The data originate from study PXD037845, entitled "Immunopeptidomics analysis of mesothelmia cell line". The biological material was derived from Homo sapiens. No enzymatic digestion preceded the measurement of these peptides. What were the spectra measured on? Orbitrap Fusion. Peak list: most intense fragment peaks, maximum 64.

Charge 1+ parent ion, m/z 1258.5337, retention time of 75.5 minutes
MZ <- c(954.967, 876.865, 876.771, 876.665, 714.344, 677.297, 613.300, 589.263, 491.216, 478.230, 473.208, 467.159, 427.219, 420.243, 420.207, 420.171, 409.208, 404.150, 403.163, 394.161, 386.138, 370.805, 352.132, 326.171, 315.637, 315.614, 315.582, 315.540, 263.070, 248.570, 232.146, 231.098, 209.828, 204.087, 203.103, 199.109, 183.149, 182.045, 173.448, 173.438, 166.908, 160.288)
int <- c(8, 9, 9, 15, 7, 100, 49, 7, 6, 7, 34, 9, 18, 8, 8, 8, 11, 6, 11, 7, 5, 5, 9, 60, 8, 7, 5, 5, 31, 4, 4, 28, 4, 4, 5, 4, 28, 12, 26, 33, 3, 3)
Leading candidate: TEYSTPIDM(ox)W (prob. 99%)
Elemental formula: C56H79N11O20S
Intensity explained: 54%
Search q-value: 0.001
Protein's organism: Homo sapiens
Stretches of unproven order: T1-E2, S4-T5, P6-I7, M9-W10
Fragment annotation: a2 (203.103); b2 (231.098); internal PID (326.171); y2 (352.132); b3 (394.161); y3-CH4SO (403.163); internal TPID (427.219); y3 (467.159); internal PIDM(ox) (473.208); y5-CH4SO (613.300); y5 (677.297); y6-CH4SO (714.344)